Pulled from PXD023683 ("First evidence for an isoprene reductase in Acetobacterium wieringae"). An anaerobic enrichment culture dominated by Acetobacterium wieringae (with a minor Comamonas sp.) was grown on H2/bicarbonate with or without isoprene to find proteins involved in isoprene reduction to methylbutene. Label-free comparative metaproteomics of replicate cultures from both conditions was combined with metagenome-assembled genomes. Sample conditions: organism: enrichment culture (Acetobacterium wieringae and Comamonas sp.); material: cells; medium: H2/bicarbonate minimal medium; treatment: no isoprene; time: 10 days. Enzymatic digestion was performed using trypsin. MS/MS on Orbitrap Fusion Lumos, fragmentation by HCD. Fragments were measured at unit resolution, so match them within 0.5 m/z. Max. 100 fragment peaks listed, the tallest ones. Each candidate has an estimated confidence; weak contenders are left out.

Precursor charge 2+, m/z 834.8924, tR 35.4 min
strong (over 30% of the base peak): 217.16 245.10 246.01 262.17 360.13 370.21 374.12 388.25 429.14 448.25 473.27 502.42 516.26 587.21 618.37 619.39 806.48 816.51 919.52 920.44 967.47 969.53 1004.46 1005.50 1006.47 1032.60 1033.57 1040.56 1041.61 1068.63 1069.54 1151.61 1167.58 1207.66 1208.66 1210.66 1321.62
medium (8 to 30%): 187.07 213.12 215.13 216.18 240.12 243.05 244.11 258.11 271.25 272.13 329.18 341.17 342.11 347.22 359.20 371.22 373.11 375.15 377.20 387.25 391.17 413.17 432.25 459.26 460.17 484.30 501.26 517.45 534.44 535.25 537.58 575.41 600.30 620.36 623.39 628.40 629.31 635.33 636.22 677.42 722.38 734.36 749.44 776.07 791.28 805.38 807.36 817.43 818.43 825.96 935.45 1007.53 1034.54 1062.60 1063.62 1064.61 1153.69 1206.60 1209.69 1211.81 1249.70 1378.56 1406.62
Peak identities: y3 +AEK 347.22 | y4 +T 448.25 | y6 +GL 618.37 | y7 +M 749.44 | y8 +G 806.48 | y9 +Y 969.53 | y10 +A 1040.56 | y11 +I 1153.69 | y12 +G 1210.66 | b2 +DE 245.10 | b3 +D 360.13 | b4 +V 459.26 | b5 +G 516.26 | b6 +I 629.31 | b9 +AYG 920.44 | y3-H2O 329.18 | b3-H2O 342.11 | a2 217.16 | p-H2O 2+ 825.96 | y8 isotope 807.36 | y10 isotope 1041.61 | y12 isotope 1211.81
Shortlist:
1. DEDVGIAYGMGLTAEK: 0.99
Molecular formula: C71H113N17O27S
Explained intensity: 29%
Cleavages seen: 11 of 15
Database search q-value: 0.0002